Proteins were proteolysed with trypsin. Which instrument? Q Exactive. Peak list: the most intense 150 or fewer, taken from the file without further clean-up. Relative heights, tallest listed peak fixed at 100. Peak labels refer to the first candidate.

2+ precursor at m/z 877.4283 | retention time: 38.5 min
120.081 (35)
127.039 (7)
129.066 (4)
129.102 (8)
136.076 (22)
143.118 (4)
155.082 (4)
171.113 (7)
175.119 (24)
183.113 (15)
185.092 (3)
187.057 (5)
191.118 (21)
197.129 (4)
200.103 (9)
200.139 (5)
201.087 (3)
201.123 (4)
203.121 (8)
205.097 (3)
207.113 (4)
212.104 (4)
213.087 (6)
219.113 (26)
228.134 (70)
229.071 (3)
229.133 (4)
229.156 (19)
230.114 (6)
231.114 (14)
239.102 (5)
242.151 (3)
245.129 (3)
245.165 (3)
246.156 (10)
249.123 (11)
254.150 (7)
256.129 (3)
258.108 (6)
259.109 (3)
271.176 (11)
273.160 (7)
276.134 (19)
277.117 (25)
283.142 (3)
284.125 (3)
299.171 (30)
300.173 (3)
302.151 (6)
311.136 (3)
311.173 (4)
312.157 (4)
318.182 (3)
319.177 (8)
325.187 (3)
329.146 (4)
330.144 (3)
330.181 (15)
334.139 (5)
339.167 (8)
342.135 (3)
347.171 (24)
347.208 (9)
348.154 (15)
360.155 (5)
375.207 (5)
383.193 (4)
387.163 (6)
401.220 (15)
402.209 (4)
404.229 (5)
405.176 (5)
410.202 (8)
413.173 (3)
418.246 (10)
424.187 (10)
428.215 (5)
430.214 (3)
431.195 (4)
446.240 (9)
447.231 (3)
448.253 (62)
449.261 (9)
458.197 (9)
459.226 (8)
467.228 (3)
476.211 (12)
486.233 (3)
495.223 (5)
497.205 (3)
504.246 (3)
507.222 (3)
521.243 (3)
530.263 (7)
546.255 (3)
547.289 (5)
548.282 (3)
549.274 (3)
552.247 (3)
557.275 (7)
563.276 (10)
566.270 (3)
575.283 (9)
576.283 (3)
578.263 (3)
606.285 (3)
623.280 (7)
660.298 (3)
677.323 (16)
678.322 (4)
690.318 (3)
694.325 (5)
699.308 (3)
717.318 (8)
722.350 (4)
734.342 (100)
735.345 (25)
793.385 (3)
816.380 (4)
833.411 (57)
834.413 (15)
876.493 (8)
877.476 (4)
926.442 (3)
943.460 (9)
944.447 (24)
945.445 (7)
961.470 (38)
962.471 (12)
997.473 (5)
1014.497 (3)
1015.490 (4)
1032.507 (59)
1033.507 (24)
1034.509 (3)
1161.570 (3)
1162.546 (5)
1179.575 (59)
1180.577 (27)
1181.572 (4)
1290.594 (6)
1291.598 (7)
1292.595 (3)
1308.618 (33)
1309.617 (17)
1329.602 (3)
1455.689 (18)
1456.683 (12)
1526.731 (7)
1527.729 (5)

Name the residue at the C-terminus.
R (arginine).

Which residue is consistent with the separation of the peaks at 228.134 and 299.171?
Peak-to-peak difference 71.037; matches alanine (A), residue mass 71.037.

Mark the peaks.
imm(F): 120.081
b(2): 129.066
AV-CO internal: 143.118
AV internal: 171.113
y(1): 175.119
AF-CO internal: 191.118
AQ internal: 200.103
a(3): 200.139
AF internal: 219.113
b(3): 228.134
AVA internal: 242.151
y(2): 246.156
FE-CO internal: 249.123
FE-H2O internal: 259.109
a(4): 271.176
FE internal: 277.117
b(4): 299.171
b(4)+i: 300.173
VAF internal: 318.182
AFE-H2O internal: 330.144
y(3)-NH3: 330.181
FAQ internal: 347.171
y(3): 347.208
AFE internal: 348.154
a(5): 418.246
FEF internal: 424.187
b(5): 446.240
y(4): 448.253
y(4)+i: 449.261
EFAQ internal: 476.211
AFEF internal: 495.223
y(5)-NH3: 546.255
a(6): 547.289
b(6)-H2O: 557.275
y(5): 563.276
b(6): 575.283
b(6)+i: 576.283
y(6)-NH3: 660.298
y(6): 677.323
y(6)+i: 678.322
y(7)-NH3: 717.318
b(7): 722.350
y(7): 734.342
y(7)+i: 735.345
b(8): 793.385
y(8)-NH3: 816.380
y(8): 833.411
y(8)+i: 834.413
y(9)-H2O: 943.460
y(9)-NH3: 944.447
y(9)-NH3+i: 945.445
y(9): 961.470
y(9)+i: 962.471
y(10)-H2O: 1014.497
y(10): 1032.507
y(10)+i: 1033.507
y(10)+2i: 1034.509
y(11)-H2O: 1161.570
y(11)-NH3: 1162.546
y(11): 1179.575
y(11)+i: 1180.577
y(11)+2i: 1181.572
y(12)-NH3: 1291.598
y(12)-NH3+i: 1292.595
y(12): 1308.618
y(12)+i: 1309.617
y(13): 1455.689
y(13)+i: 1456.683
y(14): 1526.731
y(14)+i: 1527.729

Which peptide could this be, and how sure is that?
GAVAFEFAQVGNDTTAR (99%)

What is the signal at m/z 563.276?
At m/z 563.276: y(5), corresponding to the last 5 residues (DTTAR), charge 1+.